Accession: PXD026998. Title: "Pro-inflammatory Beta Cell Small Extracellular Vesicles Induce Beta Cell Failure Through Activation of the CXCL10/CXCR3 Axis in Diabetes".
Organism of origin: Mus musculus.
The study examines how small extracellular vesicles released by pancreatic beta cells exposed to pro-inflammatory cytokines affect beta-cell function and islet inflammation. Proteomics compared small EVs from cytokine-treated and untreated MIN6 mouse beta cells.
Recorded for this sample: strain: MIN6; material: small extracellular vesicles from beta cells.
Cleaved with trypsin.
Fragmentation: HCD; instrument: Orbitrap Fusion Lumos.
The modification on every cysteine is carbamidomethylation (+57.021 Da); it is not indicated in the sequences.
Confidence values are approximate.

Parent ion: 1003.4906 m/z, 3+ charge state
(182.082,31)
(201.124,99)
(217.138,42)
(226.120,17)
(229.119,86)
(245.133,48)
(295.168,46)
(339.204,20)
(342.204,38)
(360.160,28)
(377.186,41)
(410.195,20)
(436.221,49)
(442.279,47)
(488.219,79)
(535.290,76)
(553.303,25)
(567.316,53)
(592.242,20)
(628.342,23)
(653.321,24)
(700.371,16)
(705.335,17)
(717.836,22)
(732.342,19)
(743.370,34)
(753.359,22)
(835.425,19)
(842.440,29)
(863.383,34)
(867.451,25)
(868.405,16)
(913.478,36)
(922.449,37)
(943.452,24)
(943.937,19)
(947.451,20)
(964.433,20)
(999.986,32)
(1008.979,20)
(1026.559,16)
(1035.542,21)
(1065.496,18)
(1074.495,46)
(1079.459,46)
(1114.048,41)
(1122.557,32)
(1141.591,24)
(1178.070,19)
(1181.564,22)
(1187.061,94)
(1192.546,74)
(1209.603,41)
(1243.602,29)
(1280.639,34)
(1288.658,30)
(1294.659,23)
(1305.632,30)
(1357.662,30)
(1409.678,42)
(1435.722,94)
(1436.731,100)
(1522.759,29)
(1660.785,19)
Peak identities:
  182.082 y1
  295.168 y2
  410.195 y3
  245.133 b2
  360.160 b3
  488.219 b4
  732.342 b6
  863.383 b7
  964.433 b8
  1079.459 b9
  1192.546 b10
  1305.632 b11
  1008.979 b18(2+)
  1074.495 b19(2+)
  1187.061 b21(2+)
  1243.602 b22(2+)
  1357.662 b24(2+)
  743.370 y13-H2O(2+)
  999.986 b18-H2O(2+)
  1065.496 b19-H2O(2+)
  217.138 a2
  339.204 internal-PQL
  342.204 internal-DII
  567.316 internal-PQLID
  705.335 internal-PFMTDI
Possible identities:
1. MLDQPFMTDIIEASSISHMPQLIDIY 0.99
Modifications: none
Theoretical neutral mass: 3007.4381 Da
Precursor mass error: +3.9 ppm
Share of listed intensity explained: 41%
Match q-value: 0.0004
Source protein: Neuroendocrine convertase 2 (Pcsk2, P21661)
Species: Mus musculus
Specificity: one end was not made by the enzyme
Order taken from the database: M1-L2, P5-F6, E12-H18, P20-Q21